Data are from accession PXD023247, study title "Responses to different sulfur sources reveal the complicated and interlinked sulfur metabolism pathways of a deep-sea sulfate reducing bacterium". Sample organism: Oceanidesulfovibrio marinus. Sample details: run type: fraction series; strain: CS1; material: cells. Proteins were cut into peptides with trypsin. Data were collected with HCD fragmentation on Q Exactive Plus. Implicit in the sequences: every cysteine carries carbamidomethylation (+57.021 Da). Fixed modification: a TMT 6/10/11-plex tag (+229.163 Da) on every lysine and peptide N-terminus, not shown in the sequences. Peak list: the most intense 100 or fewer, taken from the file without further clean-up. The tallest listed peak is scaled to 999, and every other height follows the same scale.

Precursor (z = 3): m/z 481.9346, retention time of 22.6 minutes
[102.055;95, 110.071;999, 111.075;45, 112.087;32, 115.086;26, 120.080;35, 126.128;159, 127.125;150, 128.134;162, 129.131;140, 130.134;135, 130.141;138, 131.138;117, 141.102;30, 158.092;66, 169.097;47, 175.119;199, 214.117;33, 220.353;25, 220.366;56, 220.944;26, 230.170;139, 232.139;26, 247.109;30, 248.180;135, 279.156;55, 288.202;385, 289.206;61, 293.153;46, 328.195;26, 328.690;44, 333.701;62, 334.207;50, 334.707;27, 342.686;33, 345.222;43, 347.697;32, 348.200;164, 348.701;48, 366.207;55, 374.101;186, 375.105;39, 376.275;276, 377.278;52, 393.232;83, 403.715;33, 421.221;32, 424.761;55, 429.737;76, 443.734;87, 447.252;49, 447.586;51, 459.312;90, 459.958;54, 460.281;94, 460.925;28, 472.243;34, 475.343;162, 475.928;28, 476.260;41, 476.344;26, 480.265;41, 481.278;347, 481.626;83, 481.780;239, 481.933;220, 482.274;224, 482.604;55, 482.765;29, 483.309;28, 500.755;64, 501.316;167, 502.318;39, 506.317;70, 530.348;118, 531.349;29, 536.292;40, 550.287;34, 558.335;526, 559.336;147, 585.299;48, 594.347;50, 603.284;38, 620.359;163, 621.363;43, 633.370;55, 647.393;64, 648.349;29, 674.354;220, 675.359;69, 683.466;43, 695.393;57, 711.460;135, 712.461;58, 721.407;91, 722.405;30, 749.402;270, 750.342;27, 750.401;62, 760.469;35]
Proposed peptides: {"YLNEHGGVLGR": "almost certain, 99%"}
Modifications: only the fixed ones; Elemental formula: C61[13C]4H103N18[15N]O18; Precursor error: -0.9 ppm; Order not fixed by the main ion series: none
Labelled peaks: 102.055 -> immonium E, 110.071 -> immonium H, 111.075 -> immonium H 13C, 112.087 -> immonium R-NH3, 126.128 -> reporter ion, 127.125 -> reporter ion, 128.134 -> reporter ion, 129.131 -> reporter ion, 130.134 -> reporter ion, 130.141 -> reporter ion, 131.138 -> reporter ion, 158.092 -> y1-NH3, 175.119 -> y1, 214.117 -> GGV internal, 230.170 -> whole tag, 232.139 -> y2, 328.195 -> y3-NH3, 345.222 -> y3, 348.200 -> y7++, 348.701 -> y7++ 13C, 393.232 -> b1, 403.715 -> y8-H2O++, 443.734 -> b5++, 472.243 -> b6++, 475.928 -> precursor-H2O+++, 476.260 -> precursor-NH3+++, 481.933 -> precursor+++, 500.755 -> b7++, 501.316 -> y5, 502.318 -> y5 13C, 506.317 -> b2, 550.287 -> b8++, 558.335 -> y6, 559.336 -> y6 13C, 620.359 -> b3, 621.363 -> b3 13C, 695.393 -> y7, 721.407 -> a4, 722.405 -> a4 13C, 749.402 -> b4, 750.401 -> b4 13C